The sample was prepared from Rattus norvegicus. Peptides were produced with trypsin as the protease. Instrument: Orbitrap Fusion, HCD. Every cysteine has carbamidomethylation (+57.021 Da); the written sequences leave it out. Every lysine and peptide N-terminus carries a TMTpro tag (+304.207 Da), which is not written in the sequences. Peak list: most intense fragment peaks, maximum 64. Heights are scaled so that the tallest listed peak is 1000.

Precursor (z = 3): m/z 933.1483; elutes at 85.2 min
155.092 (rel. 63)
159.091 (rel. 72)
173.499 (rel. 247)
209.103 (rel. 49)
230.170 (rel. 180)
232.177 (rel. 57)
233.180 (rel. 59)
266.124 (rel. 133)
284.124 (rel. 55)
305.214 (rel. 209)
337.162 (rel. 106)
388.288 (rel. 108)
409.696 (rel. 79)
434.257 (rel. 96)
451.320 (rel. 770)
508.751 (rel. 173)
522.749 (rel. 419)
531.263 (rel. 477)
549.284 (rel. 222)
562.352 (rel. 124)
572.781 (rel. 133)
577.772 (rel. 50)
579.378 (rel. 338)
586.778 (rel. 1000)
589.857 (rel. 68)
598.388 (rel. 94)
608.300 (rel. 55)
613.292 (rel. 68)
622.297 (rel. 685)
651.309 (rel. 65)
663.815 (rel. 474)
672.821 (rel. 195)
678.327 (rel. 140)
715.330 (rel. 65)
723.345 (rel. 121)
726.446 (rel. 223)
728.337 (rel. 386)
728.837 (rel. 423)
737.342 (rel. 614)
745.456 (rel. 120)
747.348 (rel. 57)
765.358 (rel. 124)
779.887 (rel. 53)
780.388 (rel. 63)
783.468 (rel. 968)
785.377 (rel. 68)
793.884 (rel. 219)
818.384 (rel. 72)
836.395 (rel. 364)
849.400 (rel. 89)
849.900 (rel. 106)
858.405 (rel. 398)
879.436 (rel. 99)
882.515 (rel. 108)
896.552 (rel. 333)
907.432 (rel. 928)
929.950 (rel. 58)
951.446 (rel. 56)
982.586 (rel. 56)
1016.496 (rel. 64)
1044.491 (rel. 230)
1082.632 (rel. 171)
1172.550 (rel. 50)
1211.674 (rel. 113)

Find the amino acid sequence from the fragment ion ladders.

Precursor at m/z 933.1483 and 3+, hence neutral mass 2796.423 Da.

y series read C-terminus first; origin at water plus a proton (19.018):
y1 451.320: +432.302 = K(+304.21)
y2 579.378: +128.058 = Q
y3 726.446: +147.068 = F
y4 783.468: +57.022 = G
y5 896.552: +113.084 = L/I
y6 1082.632: +186.080 = W
y7 1211.674: +129.042 = E
Remainder from the last y ion to MH+: 1585.76 = a gap of unknown composition

b ladder (N-terminus first), start = proton (1.007):
b1 434.257: +433.250 = E with the terminal +304.21
b2 549.284: +115.027 = D
b3 678.327: +129.043 = E
b4 765.358: +87.031 = S
b5 836.395: +71.037 = A
b6 907.432: +71.037 = A
b7 1044.491: +137.059 = H
b8 1172.550: +128.059 = Q

b 1172.550 plus y 1211.674 differs from the neutral mass plus two protons by 414.21 = a gap of unknown composition

What the steps support is EDESAAHQ[gap 414.21]EWLGFQK; they leave the rest open. Leu and Ile weigh the same, so both are written L.

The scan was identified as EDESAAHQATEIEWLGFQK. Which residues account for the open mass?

Gap 414.21 -> ATEI (414.211)
Peptide mass: 2796.422 Da (calculated).

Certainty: 0.99
Annotated peaks: {"451.320": "y1", "579.378": "y2", "726.446": "y3", "783.468": "y4", "896.552": "y5", "1082.632": "y6", "1211.674": "y7", "434.257": "b1", "549.284": "b2", "678.327": "b3", "765.358": "b4", "836.395": "b5", "907.432": "b6", "1044.491": "b7", "522.749": "b7++", "1172.550": "b8", "586.778": "b8++", "622.297": "b9++", "672.821": "b10++", "737.342": "b11++", "793.884": "b12++", "858.405": "b13++", "951.446": "b14++", "562.352": "y2-NH3", "747.348": "b4-H2O", "818.384": "b5-H2O", "577.772": "b8-H2O++", "613.292": "b9-H2O++", "663.815": "b10-H2O++", "728.337": "b11-H2O++", "785.377": "b12-NH3++", "849.400": "b13-H2O++", "849.900": "b13-NH3++", "879.436": "a6", "1016.496": "a7", "209.103": "int(AH)", "266.124": "int(HQ)", "337.162": "int(AHQ)", "159.091": "Imm-W", "305.214": "whole tag", "728.837": "b11-H2O++ isotope"}